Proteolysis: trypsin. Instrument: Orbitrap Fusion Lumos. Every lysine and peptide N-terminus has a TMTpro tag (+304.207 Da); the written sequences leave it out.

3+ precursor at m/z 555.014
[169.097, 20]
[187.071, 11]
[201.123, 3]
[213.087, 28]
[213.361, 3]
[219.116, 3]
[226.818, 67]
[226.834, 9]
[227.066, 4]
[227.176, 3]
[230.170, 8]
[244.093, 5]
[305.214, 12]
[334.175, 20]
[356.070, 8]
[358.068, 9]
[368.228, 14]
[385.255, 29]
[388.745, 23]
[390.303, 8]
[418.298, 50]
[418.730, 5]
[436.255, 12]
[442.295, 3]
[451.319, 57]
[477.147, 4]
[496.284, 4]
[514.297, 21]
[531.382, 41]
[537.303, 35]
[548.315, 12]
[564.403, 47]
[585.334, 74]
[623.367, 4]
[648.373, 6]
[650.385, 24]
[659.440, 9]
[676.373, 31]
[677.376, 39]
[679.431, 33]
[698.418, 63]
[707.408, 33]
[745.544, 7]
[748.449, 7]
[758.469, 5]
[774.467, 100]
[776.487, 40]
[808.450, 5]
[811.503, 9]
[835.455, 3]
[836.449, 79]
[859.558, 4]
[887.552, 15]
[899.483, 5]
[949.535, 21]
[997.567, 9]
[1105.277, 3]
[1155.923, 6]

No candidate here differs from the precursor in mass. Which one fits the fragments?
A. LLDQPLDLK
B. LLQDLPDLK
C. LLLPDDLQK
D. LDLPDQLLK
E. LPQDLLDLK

B, peptide LLQDLPDLK. Matched b and y ions by option: 7 for A, 11 for B, 4 for C, 4 for D and 5 for E.

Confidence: 99%
Labelled peaks: 774.467 = b4, 451.319 = y1, 418.298 = b1, 564.403 = y2, 531.382 = b2, 776.487 = y4, 679.431 = y3, 388.745 = y4 2+, 887.552 = b5, 305.214 = whole tag, 659.440 = b3, 390.303 = a1, 758.469 = y4-H2O, 859.558 = a5, 623.367 = y8 2+